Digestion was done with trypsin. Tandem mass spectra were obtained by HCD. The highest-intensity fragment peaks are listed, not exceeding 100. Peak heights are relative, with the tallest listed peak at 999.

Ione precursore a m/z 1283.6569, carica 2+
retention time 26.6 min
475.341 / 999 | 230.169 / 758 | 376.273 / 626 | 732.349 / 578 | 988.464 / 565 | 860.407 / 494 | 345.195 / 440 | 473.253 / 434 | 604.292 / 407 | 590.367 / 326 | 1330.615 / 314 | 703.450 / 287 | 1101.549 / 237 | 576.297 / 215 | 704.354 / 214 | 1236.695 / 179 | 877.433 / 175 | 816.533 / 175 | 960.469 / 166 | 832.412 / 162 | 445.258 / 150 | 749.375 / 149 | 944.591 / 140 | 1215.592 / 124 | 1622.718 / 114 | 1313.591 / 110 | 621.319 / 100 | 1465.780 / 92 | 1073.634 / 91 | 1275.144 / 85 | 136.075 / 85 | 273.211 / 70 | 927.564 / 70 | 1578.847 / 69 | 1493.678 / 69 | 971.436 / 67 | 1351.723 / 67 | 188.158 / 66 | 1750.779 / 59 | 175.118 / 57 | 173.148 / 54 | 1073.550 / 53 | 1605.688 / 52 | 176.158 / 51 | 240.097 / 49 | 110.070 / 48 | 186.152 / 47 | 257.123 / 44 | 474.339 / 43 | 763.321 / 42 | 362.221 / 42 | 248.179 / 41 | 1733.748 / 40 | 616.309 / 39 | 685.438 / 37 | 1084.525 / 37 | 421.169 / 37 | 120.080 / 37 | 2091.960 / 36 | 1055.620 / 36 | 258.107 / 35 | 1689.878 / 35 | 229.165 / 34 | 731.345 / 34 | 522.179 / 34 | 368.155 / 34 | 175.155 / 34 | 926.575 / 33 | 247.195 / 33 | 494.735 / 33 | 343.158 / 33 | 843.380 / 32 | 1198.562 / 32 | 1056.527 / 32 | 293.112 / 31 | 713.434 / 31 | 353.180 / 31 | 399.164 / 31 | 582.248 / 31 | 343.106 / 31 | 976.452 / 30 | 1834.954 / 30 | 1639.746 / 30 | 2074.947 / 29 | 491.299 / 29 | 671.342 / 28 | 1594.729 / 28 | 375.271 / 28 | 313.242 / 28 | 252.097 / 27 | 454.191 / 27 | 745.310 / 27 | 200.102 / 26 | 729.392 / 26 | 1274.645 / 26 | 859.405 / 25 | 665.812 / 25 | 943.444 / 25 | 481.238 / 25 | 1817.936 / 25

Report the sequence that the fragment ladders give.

In neutral form, the 2+ precursor at m/z 1283.6569 has a mass of 2565.299 Da.

y series, C-terminal residue first, counted from water plus a proton (19.018):
y1 376.273: +357.255 = K(+229.16)
y2 475.341: +99.068 = V
y3 590.367: +115.026 = D
y4 703.450: +113.083 = L/I
y5 816.533: +113.083 = L/I
y6 944.591: +128.058 = Q
y7 1073.634: +129.043 = E
y8 1236.695: +163.061 = Y
y9 1351.723: +115.028 = D
y11 1578.847: +227.124 = possibly A + R, or L/I + N, or Q + V
y13 1834.954: +256.107 = a mass that would fit Q + Q
Beyond the last y ion, up to the whole peptide (MH+): 731.35 = residues not identified by this step

Beginning at a proton (1.007), read the b ions from the N-terminus:
b1 345.195: +344.188 = D with the terminal +229.16
b2 473.253: +128.058 = Q
b3 604.292: +131.039 = M
b4 732.349: +128.057 = Q
b5 860.407: +128.058 = Q
b6 988.464: +128.057 = Q
b7 1101.549: +113.085 = L/I
b8 1215.592: +114.043 = N
b9 1330.615: +115.023 = D
b10 1493.678: +163.063 = Y
b11 1622.718: +129.040 = E
b12 1750.779: +128.061 = Q
b ion 2091.960: +341.181 = residues not identified by this step
What is left from the last b ion to MH+ less water: 456.34 = possibly K(+229.16) + V

The match is (tmt)-DQMQQQLNDYEQLLDVK(tmt) (calculated mass 2565.315 Da). The masses do not tell L from I, so that choice is not read from the ladders.

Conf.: 99%
Ion assignments: 136.075 [immonium Y], 230.169 [tag ion], 240.097 [internal EQ-H2O], 257.123 [internal QQ], 258.107 [internal EQ], 293.112 [internal YE], 343.158 [internal LND], 345.195 [b1], 376.273 [y1], 421.169 [internal YEQ], 445.258 [a2], 473.253 [b2], 475.341 [y2], 522.179 [internal NDYE], 576.297 [a3], 590.367 [y3], 604.292 [b3], 685.438 [y4-H2O], 703.450 [y4], 704.354 [a4], 732.349 [b4], 816.533 [y5], 832.412 [a5], 843.380 [b5-NH3], 860.407 [b5], 926.575 [y6-H2O], 927.564 [y6-NH3], 944.591 [y6], 960.469 [a6], 971.436 [b6-NH3], 988.464 [b6], 1055.620 [y7-H2O], 1073.550 [a7], 1073.634 [y7], 1084.525 [b7-NH3], 1101.549 [b7], 1198.562 [b8-NH3], 1215.592 [b8], 1236.695 [y8], 1274.645 [parent-H2O²⁺], 1275.144 [parent-NH3²⁺], 1313.591 [b9-NH3], 1330.615 [b9], 1351.723 [y9], 1493.678 [b10], 1578.847 [y11], 1594.729 [a11], 1605.688 [b11-NH3], 1622.718 [b11], 1689.878 [y12-NH3], 1733.748 [b12-NH3], 1750.779 [b12], 1817.936 [y13-NH3], 1834.954 [y13], 2074.947 [b15-NH3], 2091.960 [b15]